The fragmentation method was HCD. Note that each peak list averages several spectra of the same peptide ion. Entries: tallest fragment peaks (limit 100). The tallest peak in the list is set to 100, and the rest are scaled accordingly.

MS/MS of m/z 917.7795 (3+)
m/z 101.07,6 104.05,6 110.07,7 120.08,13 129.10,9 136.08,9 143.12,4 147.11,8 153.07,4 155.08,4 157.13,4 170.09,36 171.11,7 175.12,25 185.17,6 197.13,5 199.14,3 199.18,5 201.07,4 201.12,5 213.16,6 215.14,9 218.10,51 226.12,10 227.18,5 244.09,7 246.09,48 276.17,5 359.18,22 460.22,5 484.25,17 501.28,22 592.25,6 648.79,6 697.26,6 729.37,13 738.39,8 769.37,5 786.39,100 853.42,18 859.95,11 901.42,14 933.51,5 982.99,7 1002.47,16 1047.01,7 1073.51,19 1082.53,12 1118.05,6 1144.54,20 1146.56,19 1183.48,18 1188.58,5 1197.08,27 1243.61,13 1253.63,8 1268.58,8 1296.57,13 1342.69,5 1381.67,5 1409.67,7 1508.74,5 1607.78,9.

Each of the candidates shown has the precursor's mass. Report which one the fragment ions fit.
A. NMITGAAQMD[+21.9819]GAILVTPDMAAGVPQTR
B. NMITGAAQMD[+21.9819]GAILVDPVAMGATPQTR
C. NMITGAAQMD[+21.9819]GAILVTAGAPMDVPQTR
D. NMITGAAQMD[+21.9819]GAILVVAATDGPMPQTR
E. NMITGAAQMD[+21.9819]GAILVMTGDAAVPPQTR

Answer: D, NMITGAAQMD[+21.9819]GAILVVAATDGPMPQTR. b and y ions matched: 19 for A, 19 for B, 19 for C, 25 for D and 19 for E.

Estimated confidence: 0.99
Identified fragments: 175.12 -> y1 | 276.17 -> y2 | 501.28 -> y4 | 729.37 -> y6 | 786.39 -> y7 | 901.42 -> y8 | 1002.47 -> y9 | 1073.51 -> y10 | 1144.54 -> y11 | 1243.61 -> y12 | 1342.69 -> y13 | 982.99 -> y19^2+ | 1047.01 -> y20^2+ | 1082.53 -> y21^2+ | 1118.05 -> y22^2+ | 1146.56 -> y23^2+ | 1197.08 -> y24^2+ | 1253.63 -> y25^2+ | 246.09 -> b2 | 359.18 -> b3 | 460.22 -> b4 | 1183.48 -> b12 | 1296.57 -> b13 | 1409.67 -> b14 | 1607.78 -> b16 | 484.25 -> y4-NH3 | 769.37 -> b8-H2O | 218.10 -> a2 | 1268.58 -> a13 | 1381.67 -> a14 | 143.12 -> internal VA-CO | 155.08 -> internal GP | 171.11 -> internal VA | 185.17 -> internal LV-CO | 197.13 -> internal IT-H2O | 199.14 -> internal VV | 199.18 -> internal IL-CO | 213.16 -> internal LV | 215.14 -> internal IT | 226.12 -> internal PQ | 227.18 -> internal IL | 101.07 -> imm. Q | 104.05 -> imm. M